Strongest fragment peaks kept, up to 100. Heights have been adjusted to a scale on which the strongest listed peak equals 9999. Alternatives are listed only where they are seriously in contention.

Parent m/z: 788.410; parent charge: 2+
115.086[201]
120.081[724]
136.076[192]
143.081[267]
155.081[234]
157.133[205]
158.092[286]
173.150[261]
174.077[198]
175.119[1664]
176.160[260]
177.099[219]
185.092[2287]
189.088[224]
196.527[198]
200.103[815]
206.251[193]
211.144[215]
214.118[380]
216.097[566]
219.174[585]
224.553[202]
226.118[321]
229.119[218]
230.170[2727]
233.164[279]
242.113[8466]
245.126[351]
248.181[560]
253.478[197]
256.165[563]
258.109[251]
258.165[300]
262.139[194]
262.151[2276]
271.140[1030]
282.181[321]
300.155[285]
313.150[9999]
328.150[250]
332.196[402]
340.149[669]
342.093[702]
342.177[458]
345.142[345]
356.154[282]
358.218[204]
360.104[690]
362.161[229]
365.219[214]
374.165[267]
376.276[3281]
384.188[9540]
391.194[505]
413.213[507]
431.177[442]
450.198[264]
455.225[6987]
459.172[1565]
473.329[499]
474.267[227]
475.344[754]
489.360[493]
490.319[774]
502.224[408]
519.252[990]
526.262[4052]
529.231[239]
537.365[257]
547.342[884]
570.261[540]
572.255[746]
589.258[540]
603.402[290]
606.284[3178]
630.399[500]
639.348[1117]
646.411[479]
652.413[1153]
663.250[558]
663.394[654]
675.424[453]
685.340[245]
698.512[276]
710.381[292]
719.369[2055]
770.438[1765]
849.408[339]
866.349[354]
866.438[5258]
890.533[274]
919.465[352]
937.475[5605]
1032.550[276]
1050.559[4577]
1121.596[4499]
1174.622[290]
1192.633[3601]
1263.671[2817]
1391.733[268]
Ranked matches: {"[Acetyl]-AAGAAAALAFLSQESR": "very strong"}
Calculated monoisotopic mass: 1574.8053 Da
Bonds covered: 14 of 15
Source protein: Nucleoplasmin-3 (NPM3, A0A8I3P7A1)
Position in protein: 28-43
Taxon: Canis lupus
Neutral mass: 1574.805 Da
Order not fixed by the main ion series: A1-A2
Peak labels: [(313.150, "b4"), (384.188, "b5"), (242.113, "b3"), (455.225, "b6"), (937.475, "y8"), (866.438, "y7"), (1050.559, "y9"), (1121.596, "y10"), (526.262, "b7"), (1192.633, "y11"), (606.284, "y5"), (1263.671, "y12"), (185.092, "b2"), (262.151, "y2"), (719.369, "y6"), (175.119, "y1"), (639.348, "b8"), (271.140, "int. AGAA"), (519.252, "y4"), (200.103, "int. AGA"), (120.081, "immonium F"), (216.097, "int. SQ"), (256.165, "int. AAL"), (589.258, "y5-NH3"), (391.194, "y3"), (502.224, "y4-NH3"), (332.196, "int. LAF"), (214.118, "a3"), (919.465, "y8-H2O"), (245.126, "y2-NH3"), (345.142, "int. SQE"), (849.408, "y7-NH3"), (710.381, "b9"), (1174.622, "y11-H2O"), (158.092, "y1-NH3"), (1032.550, "y9-H2O"), (1391.733, "y14"), (143.081, "int. AA"), (374.165, "y3-NH3"), (258.109, "int. QE"), (115.086, "int. AA-CO")]

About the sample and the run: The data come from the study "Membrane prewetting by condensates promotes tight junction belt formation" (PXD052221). The sample analysed here came from Canis lupus familiaris. The sample: strain: MDCK-II. Protease used: trypsin. Analysis was carried out on Orbitrap Fusion Lumos.